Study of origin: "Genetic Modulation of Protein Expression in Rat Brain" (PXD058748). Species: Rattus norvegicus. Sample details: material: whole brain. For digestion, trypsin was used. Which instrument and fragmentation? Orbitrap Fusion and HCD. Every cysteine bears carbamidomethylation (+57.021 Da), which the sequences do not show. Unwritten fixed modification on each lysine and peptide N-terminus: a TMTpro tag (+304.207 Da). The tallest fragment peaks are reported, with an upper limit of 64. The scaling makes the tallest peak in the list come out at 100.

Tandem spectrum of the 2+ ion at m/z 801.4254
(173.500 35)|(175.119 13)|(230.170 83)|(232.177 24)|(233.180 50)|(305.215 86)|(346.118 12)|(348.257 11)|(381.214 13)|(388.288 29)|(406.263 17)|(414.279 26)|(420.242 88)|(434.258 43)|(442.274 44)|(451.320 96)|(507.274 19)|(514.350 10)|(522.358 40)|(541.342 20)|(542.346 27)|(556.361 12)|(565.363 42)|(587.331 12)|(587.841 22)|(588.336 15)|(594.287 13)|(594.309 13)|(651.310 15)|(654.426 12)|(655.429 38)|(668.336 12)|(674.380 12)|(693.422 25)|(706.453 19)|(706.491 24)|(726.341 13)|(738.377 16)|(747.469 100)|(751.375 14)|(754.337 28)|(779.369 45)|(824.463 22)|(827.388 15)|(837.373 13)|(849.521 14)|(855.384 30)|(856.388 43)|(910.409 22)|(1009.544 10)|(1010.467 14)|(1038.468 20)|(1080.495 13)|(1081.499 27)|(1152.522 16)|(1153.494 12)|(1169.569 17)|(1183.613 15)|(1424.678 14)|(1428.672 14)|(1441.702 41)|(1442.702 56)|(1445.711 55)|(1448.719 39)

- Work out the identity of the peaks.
  451.320	y1 +K
522.358	y2 +A
747.469	y5 +PGA
420.242	b1 +D
507.274	b2 +S
594.309	b3 +S
754.337	b4 +C
855.384	b5 +T
1080.495	b8 +PGA
837.373	b5-18
726.341	a4
827.388	a5
305.215	intact tag

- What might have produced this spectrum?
  DSSCTPGAAK [almost certain]

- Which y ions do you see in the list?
  y1, y2 and y5.

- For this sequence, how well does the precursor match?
  That is an error of -0.8 ppm, since the calculated m/z is 801.4261.